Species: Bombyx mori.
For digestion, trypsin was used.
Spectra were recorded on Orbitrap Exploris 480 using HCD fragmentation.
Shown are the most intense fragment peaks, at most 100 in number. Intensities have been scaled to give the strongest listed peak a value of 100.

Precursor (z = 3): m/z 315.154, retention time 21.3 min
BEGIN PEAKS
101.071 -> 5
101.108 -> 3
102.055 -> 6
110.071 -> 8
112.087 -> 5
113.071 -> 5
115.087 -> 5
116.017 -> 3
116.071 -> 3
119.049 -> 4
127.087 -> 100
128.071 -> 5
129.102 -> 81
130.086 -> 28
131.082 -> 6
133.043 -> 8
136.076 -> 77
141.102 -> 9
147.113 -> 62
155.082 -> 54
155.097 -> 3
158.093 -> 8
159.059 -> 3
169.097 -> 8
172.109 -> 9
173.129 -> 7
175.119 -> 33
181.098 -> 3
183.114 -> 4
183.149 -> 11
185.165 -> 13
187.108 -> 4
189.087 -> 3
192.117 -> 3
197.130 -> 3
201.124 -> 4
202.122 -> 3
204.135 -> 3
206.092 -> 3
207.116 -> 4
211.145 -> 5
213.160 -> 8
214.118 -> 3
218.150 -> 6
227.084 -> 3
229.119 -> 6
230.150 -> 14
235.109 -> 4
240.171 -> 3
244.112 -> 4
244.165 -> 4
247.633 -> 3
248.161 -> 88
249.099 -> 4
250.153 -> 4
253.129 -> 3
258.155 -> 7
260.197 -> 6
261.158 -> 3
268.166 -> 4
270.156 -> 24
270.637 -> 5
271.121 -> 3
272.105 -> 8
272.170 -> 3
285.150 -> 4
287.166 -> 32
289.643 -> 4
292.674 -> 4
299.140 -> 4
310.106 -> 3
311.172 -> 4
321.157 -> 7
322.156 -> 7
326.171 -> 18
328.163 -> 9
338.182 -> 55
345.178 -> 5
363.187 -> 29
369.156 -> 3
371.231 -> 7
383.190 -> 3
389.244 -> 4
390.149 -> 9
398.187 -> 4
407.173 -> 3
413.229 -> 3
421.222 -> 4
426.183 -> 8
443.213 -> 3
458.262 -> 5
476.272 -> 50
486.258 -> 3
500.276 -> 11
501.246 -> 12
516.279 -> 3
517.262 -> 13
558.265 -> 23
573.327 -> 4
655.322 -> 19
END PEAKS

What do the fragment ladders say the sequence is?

Charge 3+ and m/z 315.154 put the neutral mass of the precursor at 942.440 Da.

y series (read from the C-terminus; start 19.018, water plus a proton):
y1 175.119: +156.101 = R
y2 338.182: +163.063 = Y
y3 501.246: +163.064 = Y
y4 558.265: +57.019 = G
y5 655.322: +97.057 = P
What remains between the final y ion and the whole peptide (MH+)? 288.13 = possibly C(+57.02) + K

Partial sequence: (288.13 Da)PGYYR.

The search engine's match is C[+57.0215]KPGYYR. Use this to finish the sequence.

288.13 = C[+57.0215]K (calculated 288.126)
Whole peptide: calculated 942.438 Da, measured 942.440.

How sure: high, 99%
Matched peaks:
K immonium 101.108
R-17 immonium 112.087
a1 133.043
Y immonium 136.076
y1-17 158.093
y1 175.119
b2-18 271.121
b2-17 272.105
y2-17 321.157
y5(2+) 328.163
y2 338.182
b3-17 369.156
b4-17 426.183
b4 443.213
y3 501.246
y4 558.265
y5 655.322